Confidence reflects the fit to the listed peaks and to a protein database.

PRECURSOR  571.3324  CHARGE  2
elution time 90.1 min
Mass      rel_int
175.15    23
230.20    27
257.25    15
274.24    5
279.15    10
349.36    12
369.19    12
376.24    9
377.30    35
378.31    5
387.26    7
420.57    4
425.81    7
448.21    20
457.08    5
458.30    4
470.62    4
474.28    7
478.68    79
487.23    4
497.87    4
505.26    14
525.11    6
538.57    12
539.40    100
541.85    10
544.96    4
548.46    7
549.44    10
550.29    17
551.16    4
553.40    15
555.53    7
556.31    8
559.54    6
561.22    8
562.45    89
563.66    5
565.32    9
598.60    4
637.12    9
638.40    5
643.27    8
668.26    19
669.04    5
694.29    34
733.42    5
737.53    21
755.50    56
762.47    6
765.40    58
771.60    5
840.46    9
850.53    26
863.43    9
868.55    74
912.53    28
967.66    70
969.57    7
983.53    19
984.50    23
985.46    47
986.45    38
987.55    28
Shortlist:
#1 (tmt)-FAGYSIVR 0.99
Modified residues: a TMT 6/10/11-plex tag on the N-terminus | Molecular formula: C51[13C]4H85N12[15N]O13 | Precursor mass error: +0.7 ppm | Share of listed intensity explained: 50% | Cleavages seen: 7 of 7 | Protein: Ubiquitin thioesterase OTU1 (PAPYR_8426, A0ABQ8UAQ2) | Neutral mass: 1140.650 Da | Residues whose order the peaks leave open: none
Labelled peaks:
* 175.15 = y1
* 274.24 = y2
* 387.26 = y3
* 474.28 = y4
* 637.12 = y5
* 694.29 = y6
* 765.40 = y7
* 377.30 = b1
* 448.21 = b2
* 505.26 = b3
* 668.26 = b4
* 755.50 = b5
* 868.55 = b6
* 967.66 = b7
* 257.25 = y2-NH3
* 369.19 = y3-H2O
* 487.23 = b3-H2O
* 737.53 = b5-H2O
* 850.53 = b6-H2O
* 349.36 = a1
* 840.46 = a6
* 562.45 = prec-H2O 2+
* 378.31 = b1 isotope

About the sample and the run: The sample comes from Paratrimastix pyriformis. Experimental condition: material: cells; tmt channels: differential centrifugation subcellular fractions (LOPIT). The peptides come from proteins digested with trypsin. Acquisition details: instrument Orbitrap Fusion, fragmentation CID. Fragment tolerance: 0.5 m/z.